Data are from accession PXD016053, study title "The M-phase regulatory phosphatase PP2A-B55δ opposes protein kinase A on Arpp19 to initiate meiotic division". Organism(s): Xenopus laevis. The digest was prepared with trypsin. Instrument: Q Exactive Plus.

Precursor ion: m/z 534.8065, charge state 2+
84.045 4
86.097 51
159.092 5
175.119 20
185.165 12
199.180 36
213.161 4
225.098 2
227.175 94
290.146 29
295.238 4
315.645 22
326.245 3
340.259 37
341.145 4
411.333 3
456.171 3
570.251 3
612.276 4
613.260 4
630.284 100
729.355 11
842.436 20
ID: LLLVPGADDR, probability 99%
PTMs: none; Calculated monoisotopic mass: 1067.5975 Da; Precursor error: +0.9 ppm; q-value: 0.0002; Protein match: LOC100037152 protein (lto1.S, A2RV85); Neutral mass: 1067.598 Da; Order not shown by the fragments: P5-D8
Fragment annotation:
m/z 86.097: Imm-L/I
m/z 175.119: y1
m/z 185.165: int LV-CO
m/z 199.180: a2
m/z 213.161: int LV
m/z 227.175: b2
m/z 290.146: y2
m/z 315.645: y6++
m/z 326.245: int LLV
m/z 340.259: b3
m/z 341.145: int PGAD
m/z 456.171: int PGADD
m/z 612.276: y6-H2O
m/z 613.260: y6-NH3
m/z 630.284: y6
m/z 729.355: y7
m/z 842.436: y8